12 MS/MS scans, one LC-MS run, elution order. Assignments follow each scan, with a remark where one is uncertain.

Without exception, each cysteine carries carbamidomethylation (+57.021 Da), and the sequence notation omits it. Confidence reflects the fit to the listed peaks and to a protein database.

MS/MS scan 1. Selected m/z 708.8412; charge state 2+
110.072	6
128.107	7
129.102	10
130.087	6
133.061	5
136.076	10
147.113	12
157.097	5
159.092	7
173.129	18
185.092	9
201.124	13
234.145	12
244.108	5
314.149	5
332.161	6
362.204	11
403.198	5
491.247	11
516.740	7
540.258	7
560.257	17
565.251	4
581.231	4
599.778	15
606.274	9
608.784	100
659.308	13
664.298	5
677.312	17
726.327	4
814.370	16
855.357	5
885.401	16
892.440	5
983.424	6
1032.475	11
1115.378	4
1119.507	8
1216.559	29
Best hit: VTPSFAHADEGASK, very high, 99%
Modifications: none | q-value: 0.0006 | Species: Mycobacterium tuberculosis | Neutral mass: 1415.668 Da | Cleavage: one end was not made by the enzyme
Peak annotations:
- y1, 147.113
- y2, 234.145
- y4, 362.204
- y5, 491.247
- y6, 606.274
- y7, 677.312
- y8, 814.370
- y9, 885.401
- y10, 1032.475
- y10(2+), 516.740
- y11, 1119.507
- y11(2+), 560.257
- y12, 1216.559
- y12(2+), 608.784
- y13(2+), 659.308
- b2, 201.124
- y1-H2O, 129.102
- y1-NH3, 130.087
- y12-H2O(2+), 599.778
- a2, 173.129
- int(PS-CO), 157.097
- int(PS), 185.092
- int(PSF-H2O), 314.149
- int(PSF), 332.161
- int(PSFA), 403.198
- int(PSFAH), 540.258
- imm(H), 110.072

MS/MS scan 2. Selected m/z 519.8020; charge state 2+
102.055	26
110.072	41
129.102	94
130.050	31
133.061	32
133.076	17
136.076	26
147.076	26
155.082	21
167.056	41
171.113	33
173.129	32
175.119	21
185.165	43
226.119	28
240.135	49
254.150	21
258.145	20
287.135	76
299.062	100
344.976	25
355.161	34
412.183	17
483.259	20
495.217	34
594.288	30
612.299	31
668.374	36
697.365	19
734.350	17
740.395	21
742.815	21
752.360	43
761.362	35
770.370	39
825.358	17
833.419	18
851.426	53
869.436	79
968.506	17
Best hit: IGTVGKPVPGN, very high, 99%
Modifications: none | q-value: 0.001 | Species: Mycobacterium tuberculosis | Neutral mass: 1037.589 Da | Cleavage: one end was not made by the enzyme
Peak annotations:
- y1, 133.061
- y3, 287.135
- y5, 483.259
- y7, 668.374
- b2, 171.113
- b3-H2O, 254.150

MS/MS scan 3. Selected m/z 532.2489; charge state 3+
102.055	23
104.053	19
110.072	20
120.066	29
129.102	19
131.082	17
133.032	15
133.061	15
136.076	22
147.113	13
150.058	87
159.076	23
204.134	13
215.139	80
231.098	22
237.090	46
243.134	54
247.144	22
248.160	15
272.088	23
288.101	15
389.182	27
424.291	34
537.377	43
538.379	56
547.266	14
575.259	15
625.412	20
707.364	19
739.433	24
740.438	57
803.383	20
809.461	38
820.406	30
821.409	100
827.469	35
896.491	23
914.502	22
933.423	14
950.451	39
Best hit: TGSAIAQHWM(+15.99)YEGK, very low, 35%; alternatively none of these, moderate, 65%
Neutral mass: 1593.725 Da
Peak annotations:
- y1, 147.113
- y2, 204.134
- b2, 159.076
- y1-H2O, 129.102
- a2, 131.082
- imm(E), 102.055
- imm(M), 104.053
- imm(H), 110.072
- imm(Y), 136.076

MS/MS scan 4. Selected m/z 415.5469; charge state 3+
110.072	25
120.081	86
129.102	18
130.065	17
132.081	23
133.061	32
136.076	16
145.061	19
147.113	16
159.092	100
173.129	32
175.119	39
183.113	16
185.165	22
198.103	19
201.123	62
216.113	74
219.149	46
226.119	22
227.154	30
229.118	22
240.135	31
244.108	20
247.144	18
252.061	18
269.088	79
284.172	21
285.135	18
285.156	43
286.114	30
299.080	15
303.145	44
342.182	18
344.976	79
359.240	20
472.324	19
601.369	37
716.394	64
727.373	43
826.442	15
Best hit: N(+0.98)GVFVTNVEHK, moderate, 65%; alternatively none of these, very low, 35%
Neutral mass: 1243.619 Da
Peak annotations:
- y1, 147.113
- y2, 284.172
- y6, 727.373
- y7, 826.442
- y1-H2O, 129.102
- y3-H2O(2+), 198.103
- a2, 145.061
- imm(H), 110.072
- imm(F), 120.081

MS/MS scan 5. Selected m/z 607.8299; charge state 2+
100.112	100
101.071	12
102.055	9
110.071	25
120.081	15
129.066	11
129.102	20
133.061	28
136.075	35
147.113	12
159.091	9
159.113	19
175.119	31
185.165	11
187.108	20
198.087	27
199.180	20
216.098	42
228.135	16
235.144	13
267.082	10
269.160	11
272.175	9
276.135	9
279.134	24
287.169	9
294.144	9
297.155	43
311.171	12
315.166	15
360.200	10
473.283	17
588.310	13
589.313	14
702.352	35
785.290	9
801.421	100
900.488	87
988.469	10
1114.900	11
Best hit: GASVVVNDLGGAR, very high, 99%
Modifications: none | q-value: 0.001 | Species: Mycobacterium tuberculosis | Neutral mass: 1213.645 Da | Cleavage: one end was not made by the enzyme
Peak annotations:
- y1, 175.119
- y4, 360.200
- y5, 473.283
- y6, 588.310
- y7, 702.352
- y8, 801.421
- y9, 900.488
- b2, 129.066
- b3, 216.098
- b4, 315.166
- b3-H2O, 198.087
- b4-H2O, 297.155
- a2, 101.071
- a4, 287.169
- int(SV-CO), 159.113
- int(SV), 187.108
- int(LGG), 228.135

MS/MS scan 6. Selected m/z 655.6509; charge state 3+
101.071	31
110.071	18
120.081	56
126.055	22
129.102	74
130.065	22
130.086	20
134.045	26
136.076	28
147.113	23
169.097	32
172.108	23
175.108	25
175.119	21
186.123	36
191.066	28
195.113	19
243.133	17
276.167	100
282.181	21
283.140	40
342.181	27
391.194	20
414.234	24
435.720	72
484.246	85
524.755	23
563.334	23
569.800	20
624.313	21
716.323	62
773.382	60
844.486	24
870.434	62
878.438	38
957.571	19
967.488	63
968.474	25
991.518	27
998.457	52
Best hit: TTGDPPFPGQPPPVAN(+0.98)DTR, high, 85%; alternatively none of these, very low, 15%
Modifications: deamidation on N16 | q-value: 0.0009 | Species: Mycobacterium tuberculosis | Neutral mass: 1963.931 Da
Peak annotations:
- y1, 175.119
- y2, 276.167
- y3, 391.194
- y7, 773.382
- y8, 870.434
- y8(2+), 435.720
- y9, 967.488
- y9(2+), 484.246
- b7, 716.323
- b10, 998.457
- a2, 175.108
- int(PP), 195.113
- int(PGQ), 283.140
- int(PPF), 342.181
- int(PPFPGQ), 624.313
- imm(Q), 101.071
- imm(F), 120.081

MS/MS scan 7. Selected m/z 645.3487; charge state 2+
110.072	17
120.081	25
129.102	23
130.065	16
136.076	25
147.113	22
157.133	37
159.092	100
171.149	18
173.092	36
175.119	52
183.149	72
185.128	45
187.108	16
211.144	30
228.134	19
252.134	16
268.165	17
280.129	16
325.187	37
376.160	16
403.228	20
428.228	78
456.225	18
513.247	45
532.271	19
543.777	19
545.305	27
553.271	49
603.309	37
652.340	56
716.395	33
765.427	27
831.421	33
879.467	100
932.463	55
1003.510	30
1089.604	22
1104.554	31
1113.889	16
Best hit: LATATDLAELDR at M+1, high, 90%
Modifications: none | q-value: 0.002 | Species: Mycobacterium tuberculosis | Neutral mass: 1288.683 Da (M+1 peak)
Peak annotations:
- y1, 175.119
- y3, 403.228
- y4, 532.271
- y5, 603.309
- y6, 716.395
- y7, 831.421
- y8, 932.463
- y9, 1003.510
- y10, 1104.554
- b2, 185.128
- y10-H2O(2+), 543.777
- b3-H2O, 268.165
- a2, 157.133

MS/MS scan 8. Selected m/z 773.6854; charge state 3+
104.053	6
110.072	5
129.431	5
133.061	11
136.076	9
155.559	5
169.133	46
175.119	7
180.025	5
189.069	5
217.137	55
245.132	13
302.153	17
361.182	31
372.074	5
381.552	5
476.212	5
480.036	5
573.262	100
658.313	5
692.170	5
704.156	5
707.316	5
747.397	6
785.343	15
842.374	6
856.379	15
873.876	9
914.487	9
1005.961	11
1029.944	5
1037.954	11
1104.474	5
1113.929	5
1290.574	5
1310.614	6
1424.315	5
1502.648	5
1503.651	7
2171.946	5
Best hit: IMGASITSDGFHM(+15.99)VAPDPN(+0.98)GER, high, 90%
Modifications: oxidation on M13 and deamidation on N19 | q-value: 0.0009 | Species: Mycobacterium tuberculosis | Neutral mass: 2318.034 Da
Peak annotations:
- y1, 175.119
- y3, 361.182
- y4, 476.212
- y5, 573.262
- y7, 785.343
- y8, 856.379
- y16(2+), 873.876
- y20(2+), 1037.954
- b2, 245.132
- b3, 302.153
- y20-CH4SO(2+), 1005.961
- a2, 217.137
- int(MG), 189.069
- imm(M), 104.053
- imm(H), 110.072

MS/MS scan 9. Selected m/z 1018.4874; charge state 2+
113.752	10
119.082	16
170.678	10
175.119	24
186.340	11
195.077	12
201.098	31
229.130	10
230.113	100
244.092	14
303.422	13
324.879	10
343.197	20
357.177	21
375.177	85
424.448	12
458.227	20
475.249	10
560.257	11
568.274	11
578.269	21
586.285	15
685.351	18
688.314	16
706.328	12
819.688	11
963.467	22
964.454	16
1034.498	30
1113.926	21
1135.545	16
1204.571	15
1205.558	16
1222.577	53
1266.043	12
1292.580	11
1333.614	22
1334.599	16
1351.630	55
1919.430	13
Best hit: TQIDQVESTAGSLQGQW(+31.99)R, high, 85%; alternatively none of these, very low, 15%
Modifications: dioxidation on W17 | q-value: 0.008 | Species: Mycobacterium tuberculosis | Neutral mass: 2034.960 Da
Peak annotations:
- y1, 175.119
- y4, 578.269
- y5, 706.328
- y8, 963.467
- y9, 1034.498
- y10, 1135.545
- y10(2+), 568.274
- y11, 1222.577
- y12, 1351.630
- b2, 230.113
- b3, 343.197
- b4, 458.227
- b5, 586.285
- b6, 685.351
- y2-H2O, 375.177
- y4-H2O, 560.257
- y11-H2O, 1204.571
- y11-NH3, 1205.558
- y12-H2O, 1333.614
- y12-NH3, 1334.599
- int(DQ), 244.092
- int(QID), 357.177

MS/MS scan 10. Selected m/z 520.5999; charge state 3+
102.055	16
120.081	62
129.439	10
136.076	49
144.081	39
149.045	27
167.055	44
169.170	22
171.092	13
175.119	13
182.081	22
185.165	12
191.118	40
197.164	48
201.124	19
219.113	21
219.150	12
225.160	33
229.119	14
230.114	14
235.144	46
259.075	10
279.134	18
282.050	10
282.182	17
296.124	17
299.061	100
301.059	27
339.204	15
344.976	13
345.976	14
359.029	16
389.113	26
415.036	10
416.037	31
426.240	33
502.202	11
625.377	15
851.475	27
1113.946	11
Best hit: AFVEFDPEHTVIR, moderate, 65%; alternatively none of these, very low, 35%
Neutral mass: 1558.778 Da
Peak annotations:
- y1, 175.119
- y5, 625.377
- y7, 851.475
- y7(2+), 426.240
- b2, 219.113
- a2, 191.118
- imm(E), 102.055
- imm(F), 120.081

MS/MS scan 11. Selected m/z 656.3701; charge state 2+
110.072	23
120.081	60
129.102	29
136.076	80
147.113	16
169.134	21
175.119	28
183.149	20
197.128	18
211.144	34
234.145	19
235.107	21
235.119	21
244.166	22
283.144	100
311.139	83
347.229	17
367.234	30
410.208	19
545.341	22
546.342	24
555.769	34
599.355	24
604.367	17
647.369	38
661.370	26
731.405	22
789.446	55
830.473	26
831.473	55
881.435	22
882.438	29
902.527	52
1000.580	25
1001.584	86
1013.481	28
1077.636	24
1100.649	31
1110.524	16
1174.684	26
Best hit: YFVINAGTVLSK, very high, 99%
Modifications: none | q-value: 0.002 | Species: Mycobacterium tuberculosis | Neutral mass: 1310.726 Da
Peak annotations:
- y1, 147.113
- y2, 234.145
- y3, 347.229
- y6, 604.367
- y8, 789.446
- y9, 902.527
- b2, 311.139
- b3, 410.208
- y1-H2O, 129.102
- a2, 283.144
- parent-H2O(2+), 647.369
- imm(F), 120.081
- imm(Y), 136.076

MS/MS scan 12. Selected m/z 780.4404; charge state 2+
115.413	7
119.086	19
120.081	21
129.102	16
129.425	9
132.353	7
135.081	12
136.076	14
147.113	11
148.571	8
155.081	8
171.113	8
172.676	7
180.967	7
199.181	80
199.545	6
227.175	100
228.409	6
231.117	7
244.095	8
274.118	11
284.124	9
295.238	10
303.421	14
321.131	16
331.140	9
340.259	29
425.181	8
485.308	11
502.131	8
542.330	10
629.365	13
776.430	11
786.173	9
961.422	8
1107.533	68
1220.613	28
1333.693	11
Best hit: IILLN(+0.98)SEFSGPQIK, high, 95%
Modifications: deamidation on N5 | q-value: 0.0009 | Species: Mycobacterium tuberculosis | Neutral mass: 1558.866 Da
Peak annotations:
- y1, 147.113
- y4, 485.308
- y5, 542.330
- y6, 629.365
- y7, 776.430
- y10, 1107.533
- y11, 1220.613
- y12, 1333.693
- b2, 227.175
- b3, 340.259
- y1-H2O, 129.102
- a2, 199.181
- int(GP), 155.081
- imm(F), 120.081

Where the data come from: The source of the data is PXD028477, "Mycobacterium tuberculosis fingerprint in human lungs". Species listed for the study: Homo sapiens and Mycobacterium tuberculosis H37Rv. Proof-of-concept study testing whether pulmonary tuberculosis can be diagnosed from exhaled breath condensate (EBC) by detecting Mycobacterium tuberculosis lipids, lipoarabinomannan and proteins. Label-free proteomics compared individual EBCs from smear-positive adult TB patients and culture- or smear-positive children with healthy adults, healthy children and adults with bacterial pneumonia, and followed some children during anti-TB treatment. Recorded for this sample: material: exhaled breath condensate; extract: total protein, trypsin digest. Proteins were subjected to digestion with trypsin. Measured on Q Exactive HF-X.